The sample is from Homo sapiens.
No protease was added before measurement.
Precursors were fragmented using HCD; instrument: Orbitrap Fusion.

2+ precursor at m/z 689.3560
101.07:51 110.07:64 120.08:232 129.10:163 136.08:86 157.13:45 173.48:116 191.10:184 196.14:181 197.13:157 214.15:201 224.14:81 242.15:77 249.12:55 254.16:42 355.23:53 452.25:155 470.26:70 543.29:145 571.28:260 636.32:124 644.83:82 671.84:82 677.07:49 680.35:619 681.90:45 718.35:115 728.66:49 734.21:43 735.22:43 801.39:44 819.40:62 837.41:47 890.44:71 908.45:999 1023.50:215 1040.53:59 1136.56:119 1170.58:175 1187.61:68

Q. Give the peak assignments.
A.
ion	m/z
y2	191.10
y8	908.45
y10	1136.56
b2	242.15
b3	355.23
b4	470.26
b9	1040.53
b10	1187.61
b11++	644.83
y8-H2O	890.44
b2-H2O	224.14
b4-H2O	452.25
b9-NH3	1023.50
b10-NH3	1170.58
b11-NH3++	636.32
a1	101.07
a2	214.15
precursor-H2O++	680.35
internal FT	249.12
internal PR	254.16
internal PRTSE	571.28
internal PRTSEF	718.35
immonium F	120.08

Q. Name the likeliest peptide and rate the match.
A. QLLDPRTSEFTA
Assignment confidence: very strong

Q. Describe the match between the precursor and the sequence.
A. Theoretical m/z = 689.3541, thus error = +2.8 ppm.

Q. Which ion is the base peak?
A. Identity of m/z 908.45: y8 - the last 8 residues (PRTSEFTA), charge 1+.

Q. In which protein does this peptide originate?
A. Importin-9 (IPO9, Q96P70), residues 749 to 760.